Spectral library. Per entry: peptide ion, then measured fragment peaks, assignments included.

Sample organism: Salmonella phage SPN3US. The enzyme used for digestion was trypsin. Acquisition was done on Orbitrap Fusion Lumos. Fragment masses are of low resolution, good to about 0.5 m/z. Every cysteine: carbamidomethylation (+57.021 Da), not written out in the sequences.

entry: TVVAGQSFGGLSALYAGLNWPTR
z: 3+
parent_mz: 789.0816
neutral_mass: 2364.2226
mz_array: [120.11, 129.18, 130.16, 136.04, 143.15, 147.15, 159.03, 169.09, 171.14, 173.11, 175.11, 183.25, 185.24, 187.07, 197.19, 199.23, 201.10, 212.22, 215.15, 227.26, 228.27, 229.18, 230.16, 235.15, 243.22, 244.21, 258.16, 270.19, 284.17, 298.23, 299.23, 300.18, 325.20, 326.12, 343.13, 344.13, 356.19, 371.26, 373.17, 383.24, 443.23, 446.11, 491.20, 502.12, 508.40, 542.32, 546.30, 548.34, 556.22, 559.31, 579.38, 645.32, 673.36, 771.43, 780.30, 786.38, 843.32, 852.53, 863.32, 864.40, 887.28, 904.40, 914.41, 1077.45]
intensity_array: [63, 32, 21, 88, 22, 24, 30, 22, 27, 50, 25, 24, 28, 27, 25, 24, 55, 24, 21, 21, 24, 19, 41, 28, 23, 21, 21, 22, 22, 23, 19, 36, 32, 22, 30, 24, 25, 25, 56, 24, 21, 20, 20, 27, 20, 21, 29, 22, 20, 35, 20, 36, 40, 22, 20, 29, 100, 23, 30, 25, 20, 19, 68, 50]
label: ["imm F", null, null, "imm Y", null, null, "imm W", null, null, "a2+", "y1+", null, null, "y3++", null, null, "b2+", null, null, null, null, null, null, null, null, null, null, null, null, null, null, "b3+", null, null, null, null, "y3-NH3+", "b4+", "y3+", null, null, null, null, null, null, null, null, null, "b6+", "y4+", "b13-H2O++", "b14++", "y5+", null, null, "y6+", "y7+", null, null, null, null, "b10+", "y8+", "y9+"]
P(correct): 99%

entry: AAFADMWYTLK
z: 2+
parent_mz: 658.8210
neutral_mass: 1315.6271
mz_array: [110.16, 115.24, 120.11, 129.12, 130.12, 136.13, 143.08, 147.13, 157.08, 159.16, 171.21, 175.21, 183.18, 185.23, 187.15, 191.16, 197.19, 201.15, 211.20, 213.25, 215.15, 219.18, 227.22, 228.17, 229.15, 245.13, 274.14, 290.18, 332.20, 334.16, 342.17, 361.20, 428.36, 430.33, 433.16, 490.32, 520.40, 524.31, 545.35, 555.52, 587.51, 603.37, 604.35, 631.29, 632.46, 641.32, 642.45, 649.74, 710.35, 717.34, 718.38, 745.38, 760.31, 810.09, 841.44, 864.43, 865.48, 887.57, 888.51, 956.43, 975.49, 1027.42, 1089.57, 1174.53]
intensity_array: [10, 17, 100, 18, 10, 16, 18, 16, 28, 13, 13, 12, 11, 28, 16, 21, 12, 14, 11, 14, 17, 19, 13, 19, 16, 14, 12, 25, 10, 15, 17, 16, 12, 11, 10, 17, 10, 17, 15, 12, 12, 14, 10, 16, 11, 15, 15, 15, 20, 25, 13, 19, 13, 17, 21, 13, 14, 11, 10, 52, 14, 49, 13, 18]
label: [null, null, "imm F", "y1-H2O+", null, "imm Y", "b2+", "y1+", null, "imm W", null, null, null, null, null, null, null, null, null, null, null, null, null, null, null, null, null, "b3+", null, null, null, "b4+ or y3+", null, null, null, null, null, "y4+", null, null, null, null, null, null, null, null, null, "prec-H2O++", "y5+", null, null, null, null, null, "y6+", null, null, null, null, "y7+", null, "y8+", null, "y9+"]
P(correct): 99%